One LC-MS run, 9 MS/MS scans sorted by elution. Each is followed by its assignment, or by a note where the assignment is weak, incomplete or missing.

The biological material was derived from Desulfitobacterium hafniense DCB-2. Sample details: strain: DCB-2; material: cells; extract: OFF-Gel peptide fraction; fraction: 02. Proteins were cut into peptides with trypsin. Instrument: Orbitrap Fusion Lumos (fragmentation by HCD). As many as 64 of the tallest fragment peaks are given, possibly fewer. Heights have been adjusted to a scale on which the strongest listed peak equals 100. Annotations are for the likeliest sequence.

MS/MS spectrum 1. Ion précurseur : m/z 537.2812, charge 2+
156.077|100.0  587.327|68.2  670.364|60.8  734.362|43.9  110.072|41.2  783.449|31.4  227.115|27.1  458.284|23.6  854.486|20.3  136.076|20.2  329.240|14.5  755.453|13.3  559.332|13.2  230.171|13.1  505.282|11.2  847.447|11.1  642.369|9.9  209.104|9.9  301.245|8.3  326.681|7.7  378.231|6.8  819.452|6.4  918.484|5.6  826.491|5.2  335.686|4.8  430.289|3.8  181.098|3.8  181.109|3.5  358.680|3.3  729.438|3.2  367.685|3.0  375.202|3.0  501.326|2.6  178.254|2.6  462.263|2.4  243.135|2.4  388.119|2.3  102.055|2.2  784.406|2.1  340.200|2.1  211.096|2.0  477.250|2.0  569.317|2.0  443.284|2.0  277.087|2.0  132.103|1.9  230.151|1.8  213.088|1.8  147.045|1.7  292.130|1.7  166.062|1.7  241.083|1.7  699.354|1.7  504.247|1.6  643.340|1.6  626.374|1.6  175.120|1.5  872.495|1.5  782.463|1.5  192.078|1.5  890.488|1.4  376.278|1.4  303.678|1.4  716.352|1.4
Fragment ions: 156.077 (y1), 227.115 (y2), 340.200 (y3), 329.240 (b1), 458.284 (b2), 587.327 (b3), 734.362 (b4), 847.447 (b5), 918.484 (b6), 209.104 (y2-H2O), 569.317 (b3-H2O), 670.364 (b4-CH4SO), 716.352 (b4-H2O), 783.449 (b5-CH4SO), 854.486 (b6-CH4SO), 301.245 (a1), 430.289 (a2), 559.332 (a3), 819.452 (a5), 890.488 (a6), 505.282 (precursor-CH4SO++), 277.087 (internal EM[Oxidation]), 102.055 (imm. E), 110.072 (imm. H), 230.171 (intact tag)
Suggested sequence: [TMT6plex]-VEEM[Oxidation]IAH - almost certain, 99%
Chemical formula: C43[13C]4H77N10[15N]O15S
Share of listed intensity explained: 79%
Taxon: Desulfitobacterium hafniense
Precursor neutral mass: 1072.548 Da
Termini: one end was not made by the enzyme

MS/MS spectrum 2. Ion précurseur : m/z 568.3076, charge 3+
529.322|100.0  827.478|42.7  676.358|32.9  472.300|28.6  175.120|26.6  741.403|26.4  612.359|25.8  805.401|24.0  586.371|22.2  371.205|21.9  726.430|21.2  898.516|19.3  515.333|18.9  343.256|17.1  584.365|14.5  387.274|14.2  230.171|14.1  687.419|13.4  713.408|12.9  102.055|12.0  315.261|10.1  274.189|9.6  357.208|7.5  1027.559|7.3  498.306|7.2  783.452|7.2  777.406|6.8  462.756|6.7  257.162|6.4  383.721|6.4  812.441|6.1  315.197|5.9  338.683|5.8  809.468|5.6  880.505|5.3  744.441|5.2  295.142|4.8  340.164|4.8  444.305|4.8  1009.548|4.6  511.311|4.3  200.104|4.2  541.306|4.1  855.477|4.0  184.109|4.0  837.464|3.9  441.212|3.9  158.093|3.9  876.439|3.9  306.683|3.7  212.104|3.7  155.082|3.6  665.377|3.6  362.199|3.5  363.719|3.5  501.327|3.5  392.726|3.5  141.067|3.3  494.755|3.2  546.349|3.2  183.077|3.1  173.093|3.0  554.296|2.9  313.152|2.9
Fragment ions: no ion series assigned
Suggested sequence: unidentified
Precursor neutral mass: 1701.901 Da

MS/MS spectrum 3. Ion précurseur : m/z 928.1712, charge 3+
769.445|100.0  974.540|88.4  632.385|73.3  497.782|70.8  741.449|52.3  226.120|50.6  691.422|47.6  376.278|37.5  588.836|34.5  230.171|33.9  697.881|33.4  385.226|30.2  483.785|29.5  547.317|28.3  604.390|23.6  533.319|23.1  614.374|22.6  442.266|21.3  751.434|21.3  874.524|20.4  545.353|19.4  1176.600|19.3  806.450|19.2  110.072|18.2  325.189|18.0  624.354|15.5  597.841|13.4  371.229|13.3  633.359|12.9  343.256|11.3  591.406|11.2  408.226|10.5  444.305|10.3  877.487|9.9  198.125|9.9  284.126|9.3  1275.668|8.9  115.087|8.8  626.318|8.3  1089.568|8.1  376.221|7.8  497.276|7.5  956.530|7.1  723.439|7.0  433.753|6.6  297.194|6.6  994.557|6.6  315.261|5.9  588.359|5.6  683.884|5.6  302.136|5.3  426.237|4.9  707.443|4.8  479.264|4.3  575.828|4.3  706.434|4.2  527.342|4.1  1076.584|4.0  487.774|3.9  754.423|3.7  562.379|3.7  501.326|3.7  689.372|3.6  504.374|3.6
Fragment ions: 376.278 (y1), 604.390 (y2), 691.422 (y3), 806.450 (y4), 877.487 (y5), 974.540 (y6), 487.774 (y6++), 1089.568 (y7), 1176.600 (y8), 1275.668 (y9), 343.256 (b1), 444.305 (b2), 545.353 (b3), 632.385 (b4), 769.445 (b5), 385.226 (b5++), 433.753 (b6++), 994.557 (b7), 497.782 (b7++), 547.317 (b8++), 597.841 (b9++), 633.359 (b10++), 697.881 (b11++), 754.423 (b12++), 956.530 (y6-H2O), 479.264 (y6-NH3++), 527.342 (b3-H2O), 614.374 (b4-H2O), 751.434 (b5-H2O), 376.221 (b5-H2O++), 588.836 (b9-H2O++), 624.354 (b10-H2O++), 689.372 (b11-NH3++), 315.261 (a1), 741.449 (a5), 198.125 (internal PQ-CO), 226.120 (internal PQ), 284.126 (internal DPA), 302.136 (internal TAE), 325.189 (internal PQV), 426.237 (internal PQVT), 497.276 (internal PQVTA), 626.318 (internal PQVTAE), 110.072 (imm. H), 230.171 (intact tag)
Suggested sequence: [TMT6plex]-LTTSHPQVTAELVSDPADSK[Succinyl]K[TMT6plex] - highly likely, 90%
Chemical formula: C115[13C]8H202N28[15N]2O42
Share of listed intensity explained: 84%
Taxon: Desulfitobacterium hafniense
Precursor neutral mass: 2781.492 Da

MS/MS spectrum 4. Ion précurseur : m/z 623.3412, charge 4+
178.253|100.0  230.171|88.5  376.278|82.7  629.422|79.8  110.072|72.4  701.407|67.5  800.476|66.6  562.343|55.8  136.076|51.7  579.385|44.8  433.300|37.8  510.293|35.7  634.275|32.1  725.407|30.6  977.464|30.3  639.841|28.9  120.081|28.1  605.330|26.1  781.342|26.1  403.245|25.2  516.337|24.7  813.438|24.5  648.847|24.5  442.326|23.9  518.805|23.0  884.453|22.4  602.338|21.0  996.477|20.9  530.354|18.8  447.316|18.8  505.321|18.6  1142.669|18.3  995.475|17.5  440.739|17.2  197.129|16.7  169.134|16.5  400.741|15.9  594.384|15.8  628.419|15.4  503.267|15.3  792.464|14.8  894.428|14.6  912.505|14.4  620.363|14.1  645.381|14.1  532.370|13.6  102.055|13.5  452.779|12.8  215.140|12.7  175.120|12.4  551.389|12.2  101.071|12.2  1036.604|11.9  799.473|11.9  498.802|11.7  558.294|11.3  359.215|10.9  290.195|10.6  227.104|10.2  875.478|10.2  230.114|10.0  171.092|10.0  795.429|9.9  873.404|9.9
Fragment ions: 376.278 (y1), 505.321 (y2), 562.343 (y3), 725.407 (y4), 442.326 (b2), 579.385 (b3), 290.195 (b3++), 403.245 (b5++), 452.779 (b6++), 510.293 (b7++), 605.330 (b8++), 648.847 (b9++), 639.841 (b9-H2O++), 551.389 (a3), 101.071 (imm. Q), 102.055 (imm. E), 110.072 (imm. H), 136.076 (imm. Y), 230.171 (intact tag)
Suggested sequence: [TMT6plex]-VIHPEVDW[Trp->Kynurenin]SVQLEYGEK[TMT6plex] - highly likely, 90%
Chemical formula: C108[13C]8H178N24[15N]2O34
Share of listed intensity explained: 40%
Taxon: Desulfitobacterium hafniense
Precursor neutral mass: 2489.336 Da

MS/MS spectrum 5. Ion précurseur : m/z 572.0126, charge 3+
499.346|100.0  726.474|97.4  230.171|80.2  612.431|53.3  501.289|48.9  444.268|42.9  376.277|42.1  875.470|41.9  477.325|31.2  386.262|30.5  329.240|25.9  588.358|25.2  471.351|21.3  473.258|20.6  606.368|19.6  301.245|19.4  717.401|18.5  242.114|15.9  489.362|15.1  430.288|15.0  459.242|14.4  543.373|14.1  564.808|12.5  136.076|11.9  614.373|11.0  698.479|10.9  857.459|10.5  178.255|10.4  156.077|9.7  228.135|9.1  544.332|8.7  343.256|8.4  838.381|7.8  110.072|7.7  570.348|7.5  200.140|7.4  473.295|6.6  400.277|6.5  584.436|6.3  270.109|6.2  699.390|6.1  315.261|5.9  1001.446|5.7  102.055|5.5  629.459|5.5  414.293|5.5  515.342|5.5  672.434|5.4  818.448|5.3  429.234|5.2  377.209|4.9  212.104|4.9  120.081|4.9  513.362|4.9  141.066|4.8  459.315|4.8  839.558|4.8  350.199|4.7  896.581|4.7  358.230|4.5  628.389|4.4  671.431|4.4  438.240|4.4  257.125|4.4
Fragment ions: 376.277 (y1), 477.325 (y2), 606.368 (y3), 717.401 (y4), 818.448 (y5), 875.470 (y6), 438.240 (y6++), 329.240 (b1), 386.262 (b2), 499.346 (b3), 612.431 (b4), 726.474 (b5), 839.558 (b6), 896.581 (b7), 459.315 (y2-H2O), 588.358 (y3-H2O), 699.390 (y4-H2O), 350.199 (y4-H2O++), 857.459 (y6-H2O), 429.234 (y6-H2O++), 301.245 (a1), 471.351 (a3), 584.436 (a4), 698.479 (a5), 200.140 (internal LN-CO), 228.135 (internal LN), 270.109 (internal GTE[Dehydrated]), 102.055 (imm. E), 230.171 (intact tag)
Suggested sequence: [TMT6plex]-VGLLNIGTE[Dehydrated]ETK[TMT6plex] - about even, 45%; [TMT6plex]-VGLLNIGTEE[Dehydrated]TK[TMT6plex] - less likely, 35%; something unlisted - less likely, 20%
Taxon: Desulfitobacterium hafniense
Precursor neutral mass: 1713.016 Da

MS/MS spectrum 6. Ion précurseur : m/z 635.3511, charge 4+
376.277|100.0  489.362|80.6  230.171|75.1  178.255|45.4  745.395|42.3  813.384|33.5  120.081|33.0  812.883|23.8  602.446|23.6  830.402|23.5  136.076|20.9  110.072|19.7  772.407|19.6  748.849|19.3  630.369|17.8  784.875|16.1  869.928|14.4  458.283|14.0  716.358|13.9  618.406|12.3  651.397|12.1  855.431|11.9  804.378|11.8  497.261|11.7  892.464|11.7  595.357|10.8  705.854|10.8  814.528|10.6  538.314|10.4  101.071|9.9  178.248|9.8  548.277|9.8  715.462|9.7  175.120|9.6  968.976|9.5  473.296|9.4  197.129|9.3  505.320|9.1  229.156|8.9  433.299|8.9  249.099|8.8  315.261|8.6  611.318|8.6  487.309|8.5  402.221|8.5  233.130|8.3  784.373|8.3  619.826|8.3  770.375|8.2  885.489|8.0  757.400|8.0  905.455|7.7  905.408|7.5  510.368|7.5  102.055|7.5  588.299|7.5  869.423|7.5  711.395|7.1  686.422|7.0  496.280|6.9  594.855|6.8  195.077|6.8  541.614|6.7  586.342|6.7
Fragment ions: 376.277 (y1), 489.362 (y2), 602.446 (y3), 458.283 (b2), 630.369 (b4), 745.395 (b5), 892.464 (b6), 784.373 (b11++), 812.883 (b12++), 869.423 (b13++), 968.976 (b15++), 804.378 (b12-NH3++), 315.261 (a1), 101.071 (imm. Q), 102.055 (imm. E), 110.072 (imm. H), 120.081 (imm. F), 230.171 (intact tag), 813.384 (b12++ isotope), 869.928 (b13++ isotope)
Suggested sequence: [TMT6plex]-IDTADFQH[Oxidation]QHEGIAQLLK[TMT6plex] - less likely, 35%; [TMT6plex]-IDTADFQHQH[Oxidation]EGIAQLLK[TMT6plex] - less likely, 35%; something unlisted - less likely, 30%
Precursor neutral mass: 2537.375 Da

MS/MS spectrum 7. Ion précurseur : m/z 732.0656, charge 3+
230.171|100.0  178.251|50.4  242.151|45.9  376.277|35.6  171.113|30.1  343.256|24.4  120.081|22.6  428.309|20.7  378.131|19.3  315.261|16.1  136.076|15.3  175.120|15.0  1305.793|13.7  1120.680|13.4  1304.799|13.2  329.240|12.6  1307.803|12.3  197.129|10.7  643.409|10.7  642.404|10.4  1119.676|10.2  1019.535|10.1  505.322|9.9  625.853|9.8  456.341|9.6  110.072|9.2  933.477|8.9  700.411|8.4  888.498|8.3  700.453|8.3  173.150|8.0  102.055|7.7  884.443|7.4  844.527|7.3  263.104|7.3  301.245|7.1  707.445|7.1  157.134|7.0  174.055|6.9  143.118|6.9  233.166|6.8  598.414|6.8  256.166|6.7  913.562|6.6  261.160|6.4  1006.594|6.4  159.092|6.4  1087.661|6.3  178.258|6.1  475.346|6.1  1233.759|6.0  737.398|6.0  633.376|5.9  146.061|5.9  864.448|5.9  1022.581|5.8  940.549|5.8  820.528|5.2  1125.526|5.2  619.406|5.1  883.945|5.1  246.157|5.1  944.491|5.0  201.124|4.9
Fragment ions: 175.120 (y1), 246.157 (y2), 737.398 (y6), 883.945 (y14++), 933.477 (y15++), 329.240 (b1), 428.309 (b2), 940.549 (b6-NH3), 301.245 (a1), 102.055 (imm. E), 120.081 (imm. F), 159.092 (imm. W), 230.171 (intact tag), 884.443 (y14++ isotope)
Suggested sequence: [TMT6plex]-VVPFERLEEETVTW[Trp->Kynurenin]AR - less likely, 35%; something unlisted - more likely than not, 65%
Precursor neutral mass: 2193.175 Da

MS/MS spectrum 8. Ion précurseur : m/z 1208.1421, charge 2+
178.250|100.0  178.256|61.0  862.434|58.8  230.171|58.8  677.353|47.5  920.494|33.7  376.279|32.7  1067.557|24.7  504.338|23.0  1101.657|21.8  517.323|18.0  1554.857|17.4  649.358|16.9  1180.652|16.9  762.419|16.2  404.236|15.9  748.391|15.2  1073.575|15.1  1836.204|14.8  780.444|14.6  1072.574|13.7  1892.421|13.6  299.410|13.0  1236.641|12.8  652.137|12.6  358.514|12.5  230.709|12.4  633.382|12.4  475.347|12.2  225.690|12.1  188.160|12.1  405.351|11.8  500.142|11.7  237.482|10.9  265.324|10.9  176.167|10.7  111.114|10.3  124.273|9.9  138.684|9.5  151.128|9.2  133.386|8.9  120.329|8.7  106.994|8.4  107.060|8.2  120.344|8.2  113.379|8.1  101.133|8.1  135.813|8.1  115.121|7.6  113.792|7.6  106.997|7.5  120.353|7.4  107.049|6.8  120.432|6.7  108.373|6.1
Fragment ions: 376.279 (y1), 504.338 (y2), 633.382 (y3), 762.419 (y4), 920.494 (y6), 1067.557 (y7), 1180.652 (y8), 404.236 (b2), 517.323 (b3), 677.353 (b4), 748.391 (b5), 862.434 (b6), 1072.574 (b8), 649.358 (a4), 230.171 (intact tag), 1073.575 (b8 isotope)
Suggested sequence: [TMT6plex]-SSLC[Carbamidomethyl]ANPIYLFGTEEQK[TMT6plex] - almost certain, 99%
Chemical formula: C102[13C]8H173N23[15N]2O33S
Share of listed intensity explained: 43%
Taxon: Desulfitobacterium hafniense
Precursor neutral mass: 2414.270 Da
Termini: one end was not made by the enzyme

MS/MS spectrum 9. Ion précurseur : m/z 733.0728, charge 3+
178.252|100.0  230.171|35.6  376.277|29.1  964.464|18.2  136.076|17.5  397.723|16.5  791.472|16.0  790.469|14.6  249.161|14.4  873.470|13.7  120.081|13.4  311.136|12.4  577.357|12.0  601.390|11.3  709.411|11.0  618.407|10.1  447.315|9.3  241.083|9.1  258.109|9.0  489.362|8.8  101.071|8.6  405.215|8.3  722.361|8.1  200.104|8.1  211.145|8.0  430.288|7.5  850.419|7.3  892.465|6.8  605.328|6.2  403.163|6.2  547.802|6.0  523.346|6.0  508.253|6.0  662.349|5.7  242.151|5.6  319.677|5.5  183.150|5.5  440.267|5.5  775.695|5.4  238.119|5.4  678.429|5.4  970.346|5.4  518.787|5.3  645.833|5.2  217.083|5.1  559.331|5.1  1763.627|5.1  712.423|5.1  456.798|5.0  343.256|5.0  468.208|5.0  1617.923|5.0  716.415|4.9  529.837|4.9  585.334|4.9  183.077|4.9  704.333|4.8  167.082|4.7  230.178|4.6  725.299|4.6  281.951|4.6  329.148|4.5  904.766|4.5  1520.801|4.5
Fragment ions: 376.277 (y1), 523.346 (y2), 709.411 (y4), 343.256 (b1), 430.288 (b2), 559.331 (b3), 722.361 (b4), 850.419 (b6), 964.464 (b7), 101.071 (imm. Q), 120.081 (imm. F), 230.171 (intact tag)
Suggested sequence: [TMT6plex]-LSEM[Dioxidation]AGNLQAVIGEFK[TMT6plex] - highly likely, 90%
Chemical formula: C91[13C]8H163N21[15N]2O30S
Share of listed intensity explained: 25%
Taxon: Desulfitobacterium hafniense
Precursor neutral mass: 2196.197 Da